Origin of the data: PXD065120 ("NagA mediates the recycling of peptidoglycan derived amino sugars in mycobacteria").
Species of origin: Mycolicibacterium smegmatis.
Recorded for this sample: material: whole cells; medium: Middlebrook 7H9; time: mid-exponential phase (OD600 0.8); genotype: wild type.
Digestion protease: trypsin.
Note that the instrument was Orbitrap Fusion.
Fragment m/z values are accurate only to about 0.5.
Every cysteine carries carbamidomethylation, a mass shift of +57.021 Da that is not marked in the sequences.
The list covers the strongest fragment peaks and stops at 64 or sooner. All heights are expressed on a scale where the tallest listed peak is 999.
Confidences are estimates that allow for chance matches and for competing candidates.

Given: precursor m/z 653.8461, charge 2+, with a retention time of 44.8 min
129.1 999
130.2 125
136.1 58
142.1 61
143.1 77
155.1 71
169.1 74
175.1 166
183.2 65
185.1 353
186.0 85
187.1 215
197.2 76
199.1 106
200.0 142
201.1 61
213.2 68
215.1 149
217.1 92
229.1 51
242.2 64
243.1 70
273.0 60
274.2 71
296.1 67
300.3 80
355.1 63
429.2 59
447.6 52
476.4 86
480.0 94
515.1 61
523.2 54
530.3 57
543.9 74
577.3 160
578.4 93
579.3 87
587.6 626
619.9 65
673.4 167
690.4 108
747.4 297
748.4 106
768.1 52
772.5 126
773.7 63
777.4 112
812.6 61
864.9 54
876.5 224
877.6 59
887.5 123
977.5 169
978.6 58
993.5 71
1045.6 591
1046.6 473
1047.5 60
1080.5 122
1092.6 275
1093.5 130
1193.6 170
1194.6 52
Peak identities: 1045.6 (b10), 1046.6 (b10 iso1), 747.4 (y7), 1092.6 (y10), 876.5 (y8), 187.1 (a2), 1193.6 (y11), 977.5 (y9), 673.4 (y6-NH3), 175.1 (y1), 577.3 (y5), 215.1 (b2), 1093.5 (y10 iso1), 690.4 (y6), 748.4 (y7 iso1), 476.4 (y4), 197.2 (b2-H2O), 877.6 (y8 iso1), 978.6 (y9 iso1), 1194.6 (y11 iso1)
Best hit: ITDTEGLTTLSR (prob. 0.99)
Mods: none | Molecular formula: C54H95N15O22 | Calculated mass: 1305.6776 Da | Mass error: +0.0 ppm | Explained intensity: 42% | Bonds covered: 10 of 11 | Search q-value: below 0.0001 | Measured neutral mass: 1305.678 Da